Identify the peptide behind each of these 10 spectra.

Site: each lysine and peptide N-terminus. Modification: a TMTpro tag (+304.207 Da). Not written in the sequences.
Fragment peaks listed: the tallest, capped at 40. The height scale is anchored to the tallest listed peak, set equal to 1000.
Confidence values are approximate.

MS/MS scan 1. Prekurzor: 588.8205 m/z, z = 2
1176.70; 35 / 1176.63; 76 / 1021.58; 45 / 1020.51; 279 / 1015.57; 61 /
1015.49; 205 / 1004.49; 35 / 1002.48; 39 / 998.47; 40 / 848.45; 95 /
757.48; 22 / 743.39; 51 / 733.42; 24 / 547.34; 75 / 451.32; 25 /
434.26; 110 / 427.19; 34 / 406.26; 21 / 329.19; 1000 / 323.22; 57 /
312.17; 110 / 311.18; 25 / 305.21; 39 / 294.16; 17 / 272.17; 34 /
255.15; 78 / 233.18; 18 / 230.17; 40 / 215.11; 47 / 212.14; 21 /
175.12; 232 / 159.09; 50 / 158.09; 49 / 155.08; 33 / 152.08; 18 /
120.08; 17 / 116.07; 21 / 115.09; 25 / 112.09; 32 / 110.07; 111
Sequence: ELWDGPR (99%)
Fragment ions:
175.12,y1
272.17,y2
329.19,y3
743.39,y6
434.26,b1
547.34,b2
733.42,b3
848.45,b4
158.09,y1-NH3
255.15,y2-NH3
311.18,y3-H2O
312.17,y3-NH3
427.19,y4-NH3
406.26,a1
1176.63,parent
155.08,internal-GP
112.09,immonium R-NH3
159.09,immonium W
305.21,intact tag

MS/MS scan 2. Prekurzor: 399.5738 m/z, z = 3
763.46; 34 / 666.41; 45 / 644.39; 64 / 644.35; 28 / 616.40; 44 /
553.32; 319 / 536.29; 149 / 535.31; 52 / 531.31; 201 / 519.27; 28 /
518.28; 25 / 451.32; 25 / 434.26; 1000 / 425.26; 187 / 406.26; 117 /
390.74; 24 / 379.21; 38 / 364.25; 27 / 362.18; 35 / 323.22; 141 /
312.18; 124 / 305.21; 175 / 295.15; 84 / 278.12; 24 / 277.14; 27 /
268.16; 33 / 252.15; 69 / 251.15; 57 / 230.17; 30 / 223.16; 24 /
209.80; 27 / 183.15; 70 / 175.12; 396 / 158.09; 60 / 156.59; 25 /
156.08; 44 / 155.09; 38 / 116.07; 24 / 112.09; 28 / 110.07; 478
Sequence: EPIQLHR (99%)
Fragment ions:
175.12,y1
312.18,y2
156.59,y2(2+)
425.26,y3
553.32,y4
666.41,y5
763.46,y6
434.26,b1
531.31,b2
644.39,b3
158.09,y1-NH3
295.15,y2-NH3
535.31,y4-H2O
536.29,y4-NH3
406.26,a1
616.40,a3
223.16,internal-LH-CO
251.15,internal-LH
379.21,internal-QLH
110.07,immonium H
112.09,immonium R-NH3
305.21,intact tag

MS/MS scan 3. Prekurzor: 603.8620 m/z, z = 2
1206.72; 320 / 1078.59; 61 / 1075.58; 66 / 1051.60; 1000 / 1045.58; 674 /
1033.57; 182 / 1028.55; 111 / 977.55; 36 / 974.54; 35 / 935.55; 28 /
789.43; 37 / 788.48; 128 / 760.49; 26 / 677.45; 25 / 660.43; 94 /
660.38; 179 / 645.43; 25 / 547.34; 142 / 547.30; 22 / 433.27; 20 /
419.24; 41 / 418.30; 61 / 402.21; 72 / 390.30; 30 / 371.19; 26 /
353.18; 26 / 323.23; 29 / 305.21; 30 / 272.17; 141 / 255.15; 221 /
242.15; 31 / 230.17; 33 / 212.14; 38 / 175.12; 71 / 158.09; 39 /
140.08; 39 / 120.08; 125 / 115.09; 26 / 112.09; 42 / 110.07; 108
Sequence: LELQFPR (99%)
Fragment ions:
175.12,y1
272.17,y2
419.24,y3
547.30,y4
660.38,y5
789.43,y6
418.30,b1
547.34,b2
660.43,b3
788.48,b4
935.55,b5
158.09,y1-NH3
255.15,y2-NH3
402.21,y3-NH3
390.30,a1
760.49,a4
1206.72,parent
353.18,internal-ELQ-H2O
371.19,internal-ELQ
112.09,immonium R-NH3
120.08,immonium F
305.21,intact tag

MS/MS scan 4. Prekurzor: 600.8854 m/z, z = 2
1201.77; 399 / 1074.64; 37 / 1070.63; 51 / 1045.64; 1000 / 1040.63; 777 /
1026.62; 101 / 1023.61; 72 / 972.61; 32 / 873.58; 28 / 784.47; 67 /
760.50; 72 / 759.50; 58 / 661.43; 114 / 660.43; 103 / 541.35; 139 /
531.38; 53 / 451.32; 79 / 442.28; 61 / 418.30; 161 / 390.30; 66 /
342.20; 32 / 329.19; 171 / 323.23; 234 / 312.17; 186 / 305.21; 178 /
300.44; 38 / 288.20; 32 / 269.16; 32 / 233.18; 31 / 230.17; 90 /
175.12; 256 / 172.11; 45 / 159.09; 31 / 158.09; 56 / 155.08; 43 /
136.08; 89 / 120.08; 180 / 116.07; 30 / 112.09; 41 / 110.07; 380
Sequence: ILEVLPGR (99%)
Fragment ions:
175.12,y1
329.19,y3
442.28,y4
541.35,y5
418.30,b1
531.38,b2
660.43,b3
759.50,b4
158.09,y1-NH3
312.17,y3-NH3
390.30,a1
342.20,internal-LEV
112.09,immonium R-NH3
305.21,intact tag

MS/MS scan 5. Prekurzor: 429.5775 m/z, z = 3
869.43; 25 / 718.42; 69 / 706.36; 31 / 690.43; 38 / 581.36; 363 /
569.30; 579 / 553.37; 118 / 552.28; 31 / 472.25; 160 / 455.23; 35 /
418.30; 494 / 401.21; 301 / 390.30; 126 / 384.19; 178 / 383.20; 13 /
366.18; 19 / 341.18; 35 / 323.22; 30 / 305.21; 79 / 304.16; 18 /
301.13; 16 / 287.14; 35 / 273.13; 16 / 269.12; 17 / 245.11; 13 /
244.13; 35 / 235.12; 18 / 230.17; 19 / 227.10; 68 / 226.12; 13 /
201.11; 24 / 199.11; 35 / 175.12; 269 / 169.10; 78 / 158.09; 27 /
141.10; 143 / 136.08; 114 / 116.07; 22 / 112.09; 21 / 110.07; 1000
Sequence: LYHPAPER (99%)
Fragment ions:
175.12,y1
304.16,y2
401.21,y3
201.11,y3(2+)
472.25,y4
569.30,y5
706.36,y6
869.43,y7
418.30,b1
581.36,b2
718.42,b3
158.09,y1-NH3
287.14,y2-NH3
383.20,y3-H2O
384.19,y3-NH3
455.23,y4-NH3
552.28,y5-NH3
390.30,a1
553.37,a2
690.43,a3
141.10,internal-PA-CO
169.10,internal-PA
199.11,internal-PE-CO
227.10,internal-PE
235.12,internal-HP
273.13,internal-YH-CO
301.13,internal-YH
110.07,immonium H
112.09,immonium R-NH3
136.08,immonium Y
305.21,intact tag

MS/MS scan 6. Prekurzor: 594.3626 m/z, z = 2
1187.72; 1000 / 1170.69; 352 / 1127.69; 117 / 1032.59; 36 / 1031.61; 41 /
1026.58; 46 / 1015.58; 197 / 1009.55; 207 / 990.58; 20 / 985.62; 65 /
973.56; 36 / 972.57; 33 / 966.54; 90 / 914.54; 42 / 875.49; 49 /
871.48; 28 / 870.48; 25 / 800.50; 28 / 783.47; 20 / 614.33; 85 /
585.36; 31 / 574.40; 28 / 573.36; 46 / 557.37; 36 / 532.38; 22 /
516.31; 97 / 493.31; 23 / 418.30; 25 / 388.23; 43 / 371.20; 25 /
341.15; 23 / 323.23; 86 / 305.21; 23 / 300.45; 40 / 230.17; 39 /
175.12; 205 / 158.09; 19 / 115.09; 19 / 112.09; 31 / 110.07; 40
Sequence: LRPENVR (95%)
Fragment ions:
175.12,y1
388.23,y3
614.33,y5
418.30,b1
574.40,b2
800.50,b4
914.54,b5
158.09,y1-NH3
371.20,y3-NH3
557.37,b2-NH3
783.47,b4-NH3
585.36,parent-H2O(2+)
1187.72,parent
112.09,immonium R-NH3
305.21,intact tag

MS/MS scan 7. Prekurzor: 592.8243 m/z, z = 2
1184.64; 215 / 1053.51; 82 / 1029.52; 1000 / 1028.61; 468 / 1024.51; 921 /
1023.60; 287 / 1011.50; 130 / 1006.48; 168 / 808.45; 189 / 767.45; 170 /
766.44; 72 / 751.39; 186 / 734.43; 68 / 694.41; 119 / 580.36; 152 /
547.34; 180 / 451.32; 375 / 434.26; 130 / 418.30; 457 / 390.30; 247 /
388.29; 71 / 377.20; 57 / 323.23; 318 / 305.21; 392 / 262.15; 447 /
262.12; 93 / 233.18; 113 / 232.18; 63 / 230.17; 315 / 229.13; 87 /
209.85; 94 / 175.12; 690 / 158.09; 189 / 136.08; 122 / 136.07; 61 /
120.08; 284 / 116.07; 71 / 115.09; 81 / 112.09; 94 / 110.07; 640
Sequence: EIFNMAR (95%)
Fragment ions:
175.12,y1
377.20,y3
751.39,y6
434.26,b1
547.34,b2
694.41,b3
808.45,b4
158.09,y1-NH3
229.13,y2-NH3
1184.64,parent
112.09,immonium R-NH3
120.08,immonium F
305.21,intact tag

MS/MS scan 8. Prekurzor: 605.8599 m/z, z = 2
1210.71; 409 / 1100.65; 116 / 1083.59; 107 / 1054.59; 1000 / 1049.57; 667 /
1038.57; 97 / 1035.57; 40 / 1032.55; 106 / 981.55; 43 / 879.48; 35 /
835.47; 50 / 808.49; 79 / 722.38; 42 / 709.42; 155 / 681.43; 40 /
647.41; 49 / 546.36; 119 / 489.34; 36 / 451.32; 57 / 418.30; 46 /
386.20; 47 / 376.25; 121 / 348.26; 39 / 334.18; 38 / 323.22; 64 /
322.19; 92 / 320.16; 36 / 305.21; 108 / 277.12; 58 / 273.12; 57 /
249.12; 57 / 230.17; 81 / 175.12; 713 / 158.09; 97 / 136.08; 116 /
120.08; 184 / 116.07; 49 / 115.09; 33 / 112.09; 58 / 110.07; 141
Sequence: ALGYVLDR (99%)
Fragment ions:
175.12,y1
722.38,y6
835.47,y7
376.25,b1
489.34,b2
546.36,b3
709.42,b4
808.49,b5
158.09,y1-NH3
273.12,y2-NH3
386.20,y3-NH3
348.26,a1
681.43,a4
1210.71,parent
320.16,internal-GYV
334.18,internal-LGY
112.09,immonium R-NH3
136.08,immonium Y
305.21,intact tag

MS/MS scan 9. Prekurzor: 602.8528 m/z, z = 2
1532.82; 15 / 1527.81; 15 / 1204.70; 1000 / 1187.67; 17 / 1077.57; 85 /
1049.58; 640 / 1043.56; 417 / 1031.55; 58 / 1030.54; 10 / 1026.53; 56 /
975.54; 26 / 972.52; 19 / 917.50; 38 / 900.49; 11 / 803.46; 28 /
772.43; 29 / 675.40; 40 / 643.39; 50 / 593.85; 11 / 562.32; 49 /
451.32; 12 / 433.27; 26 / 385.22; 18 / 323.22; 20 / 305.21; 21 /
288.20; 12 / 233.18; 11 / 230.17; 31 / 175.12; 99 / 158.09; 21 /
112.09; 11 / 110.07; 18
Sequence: QELQNLR (90%)
Fragment ions:
175.12,y1
288.20,y2
643.39,y5
772.43,y6
433.27,b1
562.32,b2
675.40,b3
803.46,b4
917.50,b5
158.09,y1-NH3
385.22,y3-NH3
593.85,parent-H2O(2+)
1204.70,parent
112.09,immonium R-NH3
305.21,intact tag

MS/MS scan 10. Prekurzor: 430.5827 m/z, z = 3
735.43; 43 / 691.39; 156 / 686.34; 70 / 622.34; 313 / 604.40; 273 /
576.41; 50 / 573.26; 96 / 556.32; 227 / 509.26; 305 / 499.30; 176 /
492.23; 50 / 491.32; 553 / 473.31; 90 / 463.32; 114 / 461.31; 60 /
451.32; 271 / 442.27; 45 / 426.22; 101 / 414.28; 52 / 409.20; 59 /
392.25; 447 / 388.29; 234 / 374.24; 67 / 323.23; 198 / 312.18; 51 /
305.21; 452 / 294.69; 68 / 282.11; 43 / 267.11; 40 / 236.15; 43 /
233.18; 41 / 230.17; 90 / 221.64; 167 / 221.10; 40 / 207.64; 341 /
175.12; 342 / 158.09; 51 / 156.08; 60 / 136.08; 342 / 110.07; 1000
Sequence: SVIIM(ox)NHR (99%)
Fragment ions:
175.12,y1
312.18,y2
426.22,y3
573.26,y4
686.34,y5
392.25,b1
491.32,b2
604.40,b3
158.09,y1-NH3
409.20,y3-NH3
509.26,y4-CH4SO
622.34,y5-CH4SO
735.43,y6-CH4SO
473.31,b2-H2O
463.32,a2
576.41,a3
110.07,immonium H
305.21,intact tag

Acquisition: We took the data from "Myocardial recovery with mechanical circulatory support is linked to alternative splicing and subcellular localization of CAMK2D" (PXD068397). The material is from Homo sapiens. Heart tissue reduced/alkylated (TCEP, chloroacetamide), SP3 Lys-C/trypsin digestion, TiO2 then Fe-NTA phosphopeptide enrichment, TMTpro labelling, high-pH reversed-phase fractionation into 12 fractions, nanoLC C18 on Q Exactive HF-X, DDA top15 HCD. Proteolytic enzyme: trypsin. MS/MS acquired on Q Exactive HF-X. Peaks come from MaxQuant's processed lists, in which most multiply charged fragments are given as 1+.